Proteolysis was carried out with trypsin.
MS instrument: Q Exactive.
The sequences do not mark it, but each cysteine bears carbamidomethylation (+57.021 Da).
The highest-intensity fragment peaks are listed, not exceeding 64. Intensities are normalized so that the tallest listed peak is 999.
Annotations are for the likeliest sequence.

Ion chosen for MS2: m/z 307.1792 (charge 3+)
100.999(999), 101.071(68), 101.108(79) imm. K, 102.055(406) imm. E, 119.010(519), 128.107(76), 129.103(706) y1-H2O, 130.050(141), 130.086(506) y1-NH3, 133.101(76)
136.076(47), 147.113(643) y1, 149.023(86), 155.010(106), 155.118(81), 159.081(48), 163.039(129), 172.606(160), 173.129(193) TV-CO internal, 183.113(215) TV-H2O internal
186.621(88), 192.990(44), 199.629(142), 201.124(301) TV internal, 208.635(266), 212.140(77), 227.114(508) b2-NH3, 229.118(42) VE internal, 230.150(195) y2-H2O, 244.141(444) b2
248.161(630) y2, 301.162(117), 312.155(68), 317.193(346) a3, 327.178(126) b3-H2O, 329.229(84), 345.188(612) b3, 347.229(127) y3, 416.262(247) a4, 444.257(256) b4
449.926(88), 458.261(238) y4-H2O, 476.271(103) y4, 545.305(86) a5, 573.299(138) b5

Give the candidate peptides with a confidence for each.
SRTVEVTK
Certainty: firm, 99%

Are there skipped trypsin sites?
Yes; the enzyme missed 1, after R2.

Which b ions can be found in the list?
b2, b3, b4 and b5.

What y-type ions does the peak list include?
y1, y2, y3 and y4.